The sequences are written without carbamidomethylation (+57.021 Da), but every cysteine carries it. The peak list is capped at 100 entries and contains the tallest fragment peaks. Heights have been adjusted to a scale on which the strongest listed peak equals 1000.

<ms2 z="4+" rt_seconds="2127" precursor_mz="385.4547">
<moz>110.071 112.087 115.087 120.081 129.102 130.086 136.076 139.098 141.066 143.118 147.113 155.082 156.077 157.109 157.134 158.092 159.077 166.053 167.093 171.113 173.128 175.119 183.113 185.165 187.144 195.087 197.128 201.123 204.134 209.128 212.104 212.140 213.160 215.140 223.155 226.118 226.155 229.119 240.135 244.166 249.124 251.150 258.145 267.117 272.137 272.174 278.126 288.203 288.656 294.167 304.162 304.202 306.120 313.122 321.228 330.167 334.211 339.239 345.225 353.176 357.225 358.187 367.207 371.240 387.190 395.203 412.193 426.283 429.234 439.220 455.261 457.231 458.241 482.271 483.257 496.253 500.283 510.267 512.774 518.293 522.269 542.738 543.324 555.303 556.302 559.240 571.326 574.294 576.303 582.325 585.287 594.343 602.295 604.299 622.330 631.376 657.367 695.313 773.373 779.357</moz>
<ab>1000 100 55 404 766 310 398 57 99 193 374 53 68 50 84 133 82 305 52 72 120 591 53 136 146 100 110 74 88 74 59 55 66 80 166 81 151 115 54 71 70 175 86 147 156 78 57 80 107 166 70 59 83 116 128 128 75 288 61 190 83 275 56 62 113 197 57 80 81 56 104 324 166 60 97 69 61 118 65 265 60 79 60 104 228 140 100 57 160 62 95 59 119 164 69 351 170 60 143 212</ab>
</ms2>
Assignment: KPLVQGHPNEYEK 90%
PTMs: none | Chemical formula: C69H107N19O21 | Precursor neutral mass: 1537.790 Da | Residues the ladder does not order: K1-P2, V4-H7, P8-E10, Y11-E12
Annotation:
Imm-H: 110.071
y1-H2O: 129.102
Imm-Y: 136.076
y1: 147.113
y1-NH3: 130.086
b3: 339.239
y6: 779.357
b2: 226.155
b3-H2O: 321.228
y2-H2O: 258.145
y9-NH3 2+: 542.738
b2-NH3: 209.128
y3: 439.220

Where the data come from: The peptides result from digestion with trypsin. The instrument was Orbitrap Exploris 480, and the fragmentation method was HCD.